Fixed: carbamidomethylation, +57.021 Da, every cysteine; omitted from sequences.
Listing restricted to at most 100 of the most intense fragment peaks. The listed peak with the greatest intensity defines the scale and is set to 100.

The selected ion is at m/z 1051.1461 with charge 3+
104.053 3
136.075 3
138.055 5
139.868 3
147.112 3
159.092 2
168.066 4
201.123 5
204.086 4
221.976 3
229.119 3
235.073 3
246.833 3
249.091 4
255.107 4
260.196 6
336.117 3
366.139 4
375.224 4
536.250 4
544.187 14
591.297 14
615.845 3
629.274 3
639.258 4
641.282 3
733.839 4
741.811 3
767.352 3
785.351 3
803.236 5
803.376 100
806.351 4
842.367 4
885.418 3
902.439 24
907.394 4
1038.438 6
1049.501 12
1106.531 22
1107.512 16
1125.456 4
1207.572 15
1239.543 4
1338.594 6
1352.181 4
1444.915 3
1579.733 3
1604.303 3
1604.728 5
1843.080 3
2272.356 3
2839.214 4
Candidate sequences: {"YRGDQDATMSILDISM(ox)MTGFVPDTDDLK": 0.65, "YRGDQDATMSILDISMM(ox)TGFVPDTDDLK": 0.35}
Localization is not certain.
Ions assigned under the best match:
  104.053 imm M
  136.075 imm Y
  147.112 y1
  201.123 int(SI)
  229.119 int(LD)
  235.073 int(SM(ox))
  260.196 y2
  375.224 y3
  544.187 int(PDTDD)
  591.297 y5
  733.839 b13++
  803.376 y7
  806.351 b7
  885.418 y8-NH3
  902.439 y8
  907.394 b8
  1038.438 b9
  1049.501 y9
  1106.531 y10
  1125.456 b10
  1207.572 y11
  1579.733 b14

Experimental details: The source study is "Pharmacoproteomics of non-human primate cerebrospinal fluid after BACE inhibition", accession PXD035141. The sample originates from Macaca mulatta. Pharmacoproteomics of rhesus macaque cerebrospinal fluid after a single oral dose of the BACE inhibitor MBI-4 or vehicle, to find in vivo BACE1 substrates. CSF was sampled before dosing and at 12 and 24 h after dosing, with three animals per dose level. Recorded for this sample: material: cerebrospinal fluid. The peptides result from digestion with trypsin. Setup: Q Exactive, HCD.